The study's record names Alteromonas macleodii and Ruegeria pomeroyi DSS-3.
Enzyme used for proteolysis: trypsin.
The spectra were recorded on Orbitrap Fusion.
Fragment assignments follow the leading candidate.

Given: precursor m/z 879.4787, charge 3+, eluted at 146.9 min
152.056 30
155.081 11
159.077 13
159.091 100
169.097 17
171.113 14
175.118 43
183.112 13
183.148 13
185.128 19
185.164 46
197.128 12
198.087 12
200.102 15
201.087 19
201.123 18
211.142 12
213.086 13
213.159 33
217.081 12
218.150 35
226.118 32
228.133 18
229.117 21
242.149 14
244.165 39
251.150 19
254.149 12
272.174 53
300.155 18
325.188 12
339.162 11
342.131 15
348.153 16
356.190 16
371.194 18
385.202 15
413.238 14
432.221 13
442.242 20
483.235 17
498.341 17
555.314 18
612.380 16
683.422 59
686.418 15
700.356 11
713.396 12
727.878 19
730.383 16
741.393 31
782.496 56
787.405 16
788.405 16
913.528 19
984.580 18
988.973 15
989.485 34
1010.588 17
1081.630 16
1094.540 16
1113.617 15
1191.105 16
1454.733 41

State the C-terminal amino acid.
It is arginine (R).

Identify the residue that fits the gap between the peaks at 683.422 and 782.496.
Between the peaks lies a gap of 99.074, matching valine (V), for which the residue mass is 99.068.

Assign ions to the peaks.
175.12: y1 +R
498.34: y4 +PLL
612.38: y5 +N
683.42: y6 +A
782.50: y7 +V
1010.59: y9 +DL
1081.63: y10 +A
713.40: y13^2 +ENT
229.12: b2 +LD
413.24: b4 +LA
700.36: b7 +ADT
1454.73: b14
201.12: a2
300.16: int DLA
325.19: int NPL
371.19: int DLAA

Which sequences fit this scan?
LDLAADTLVIDAENTADLVANPLLR
Confidence: secure, 98%
Looks chimeric with: WIAAIEAVPAWQSVEAQVQQVLAK (3+, m/z 879.15): y2 218.15, b4 442.24, y6 686.42, y9 984.58, y10 1113.62